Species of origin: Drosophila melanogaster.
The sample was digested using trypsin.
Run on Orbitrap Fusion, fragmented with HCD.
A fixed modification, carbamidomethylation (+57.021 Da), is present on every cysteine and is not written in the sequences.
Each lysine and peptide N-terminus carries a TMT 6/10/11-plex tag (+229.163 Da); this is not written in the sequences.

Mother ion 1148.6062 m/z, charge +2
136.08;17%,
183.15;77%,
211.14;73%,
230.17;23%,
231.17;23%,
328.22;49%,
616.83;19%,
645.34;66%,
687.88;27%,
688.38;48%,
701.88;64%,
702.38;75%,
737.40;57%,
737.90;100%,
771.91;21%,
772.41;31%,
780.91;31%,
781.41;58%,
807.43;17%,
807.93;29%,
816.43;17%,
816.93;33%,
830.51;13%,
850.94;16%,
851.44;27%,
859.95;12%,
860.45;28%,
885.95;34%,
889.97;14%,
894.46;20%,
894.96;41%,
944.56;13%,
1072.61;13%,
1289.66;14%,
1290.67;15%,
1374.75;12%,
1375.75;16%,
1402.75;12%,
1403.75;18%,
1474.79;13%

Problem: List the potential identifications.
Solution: NKENQCGIASASSYPLV
How sure: confident

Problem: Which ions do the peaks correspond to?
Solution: {"136.08": "imm(Y)", "183.15": "internal PL-CO", "211.14": "internal PL", "230.17": "whole tag", "231.17": "y2", "328.22": "y3", "701.88": "b8^2+", "702.38": "b8^2+ 13C", "737.40": "b9^2+", "737.90": "b9^2+ 13C", "771.91": "b10-H2O^2+", "772.41": "b10-H2O^2+ 13C", "780.91": "b10^2+", "781.41": "b10^2+ 13C", "807.43": "b11-H2O^2+", "807.93": "b11-H2O^2+ 13C", "816.43": "b11^2+", "816.93": "b11^2+ 13C", "830.51": "b3", "850.94": "b12-H2O^2+", "851.44": "b12-H2O^2+ 13C", "859.95": "b12^2+", "894.46": "y9", "944.56": "b4", "1072.61": "b5", "1289.66": "b7", "1290.67": "b7 13C", "1374.75": "a8", "1375.75": "a8 13C", "1402.75": "b8", "1403.75": "b8 13C"}

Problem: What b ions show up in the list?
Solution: b3, b4, b5, b7, b8, b9, b10, b11 and b12.

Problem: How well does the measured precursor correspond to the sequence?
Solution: Calculated m/z 1148.6040 implies an error of +1.9 ppm.

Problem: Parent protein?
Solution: Cathepsin L1 (CtsL1, Q95029), residues 355 to 371 (not unique: other genes encoding it, 1).

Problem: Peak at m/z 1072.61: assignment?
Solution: Identity of m/z 1072.61: b5 - the first 5 residues (NKENQ), charge 1+.